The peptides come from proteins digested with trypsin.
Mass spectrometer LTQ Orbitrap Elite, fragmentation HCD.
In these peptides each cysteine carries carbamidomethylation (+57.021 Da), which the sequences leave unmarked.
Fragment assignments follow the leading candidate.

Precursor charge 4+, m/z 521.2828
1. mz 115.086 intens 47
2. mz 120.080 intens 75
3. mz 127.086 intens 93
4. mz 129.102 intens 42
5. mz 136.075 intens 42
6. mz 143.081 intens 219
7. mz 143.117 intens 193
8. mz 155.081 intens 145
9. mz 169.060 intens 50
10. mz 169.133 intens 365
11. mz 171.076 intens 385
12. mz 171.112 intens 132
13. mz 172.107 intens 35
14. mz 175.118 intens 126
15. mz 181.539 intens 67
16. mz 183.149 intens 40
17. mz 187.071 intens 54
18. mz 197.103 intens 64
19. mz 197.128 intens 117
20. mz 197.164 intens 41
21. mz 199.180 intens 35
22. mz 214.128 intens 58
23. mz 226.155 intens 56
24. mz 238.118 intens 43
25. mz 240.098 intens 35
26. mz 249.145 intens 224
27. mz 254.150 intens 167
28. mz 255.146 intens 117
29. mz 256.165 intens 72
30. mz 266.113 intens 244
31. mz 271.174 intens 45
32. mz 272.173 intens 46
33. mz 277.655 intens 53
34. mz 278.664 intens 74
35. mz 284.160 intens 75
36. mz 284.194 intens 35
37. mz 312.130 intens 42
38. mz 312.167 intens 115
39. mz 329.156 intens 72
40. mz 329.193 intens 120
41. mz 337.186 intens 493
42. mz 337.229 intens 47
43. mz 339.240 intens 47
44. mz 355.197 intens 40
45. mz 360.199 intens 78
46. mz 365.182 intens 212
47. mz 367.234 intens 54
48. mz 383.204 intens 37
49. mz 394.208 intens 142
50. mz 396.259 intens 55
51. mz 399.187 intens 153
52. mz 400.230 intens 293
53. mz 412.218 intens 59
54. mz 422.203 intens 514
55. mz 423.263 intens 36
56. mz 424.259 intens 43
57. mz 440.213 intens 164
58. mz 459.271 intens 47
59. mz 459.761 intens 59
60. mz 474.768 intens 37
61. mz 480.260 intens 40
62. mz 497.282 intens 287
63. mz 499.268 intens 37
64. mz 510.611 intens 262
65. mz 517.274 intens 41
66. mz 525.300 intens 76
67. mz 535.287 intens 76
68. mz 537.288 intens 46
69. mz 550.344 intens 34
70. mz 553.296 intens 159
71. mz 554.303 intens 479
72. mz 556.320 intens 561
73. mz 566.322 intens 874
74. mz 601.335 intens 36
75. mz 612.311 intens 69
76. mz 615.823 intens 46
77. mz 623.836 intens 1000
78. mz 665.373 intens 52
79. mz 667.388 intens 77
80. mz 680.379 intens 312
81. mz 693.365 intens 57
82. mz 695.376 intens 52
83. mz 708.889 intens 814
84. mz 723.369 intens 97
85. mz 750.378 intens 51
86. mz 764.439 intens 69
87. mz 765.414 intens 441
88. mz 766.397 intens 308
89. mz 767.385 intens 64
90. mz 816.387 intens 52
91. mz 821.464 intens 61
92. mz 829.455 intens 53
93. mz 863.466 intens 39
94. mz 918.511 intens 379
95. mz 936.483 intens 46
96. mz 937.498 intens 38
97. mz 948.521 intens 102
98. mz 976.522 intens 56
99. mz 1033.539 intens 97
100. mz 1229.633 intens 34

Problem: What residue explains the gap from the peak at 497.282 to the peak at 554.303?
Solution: Gap: 57.021 | Match: glycine (G) | Residue mass: 57.021

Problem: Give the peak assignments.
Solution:
mz,ion
175.118,y(1) +R
272.173,y(2) +P
329.193,y(3) +G
400.230,y(4) +A
497.282,y(5) +P
249.145,y(5)(2+)
554.303,y(6) +G
277.655,y(6)(2+)
667.388,y(7) +I
764.439,y(8) +P
821.464,y(9) +G
918.511,y(10) +P
459.761,y(10)(2+)
566.322,y(12)(2+) +GR
623.836,y(13)(2+) +D
680.379,y(14)(2+) +I
708.889,y(15)(2+) +G
765.414,y(16)(2+) +P[+15.9949]
510.611,y(16)(3+)
948.521,y(20)(2+)
474.768,y(20)(4+)
187.071,b(2) +EG
440.213,b(5) +PVG
553.296,b(6) +L
723.369,b(8) +P[+15.9949]G
255.146,y(2)-NH3
312.167,y(3)-NH3
383.204,y(4)-NH3
480.260,y(5)-NH3
1229.633,y(13)-NH3
169.060,b(2)-H2O
266.113,b(3)-H2O
365.182,b(4)-H2O
422.203,b(5)-H2O
535.287,b(6)-H2O
412.218,a(5)
525.300,a(6)
695.376,a(8)
127.086,int. GP-CO
143.081,int. P[+15.9949]G-CO
143.117,int. GL-CO
155.081,int. GP
169.133,int. PV-CO
171.076,int. P[+15.9949]G
171.112,int. GL
197.128,int. PV
214.128,int. GR
254.150,int. GPV
284.160,int. GLP[+15.9949]
329.156,int. DGR
367.234,int. PVGL
399.187,int. P[+15.9949]GID
612.311,int. P[+15.9949]GIDGR

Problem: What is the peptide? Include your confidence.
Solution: {"EGPVGLP[+15.9949]GIDGRPGPIGPAGPR": 0.90}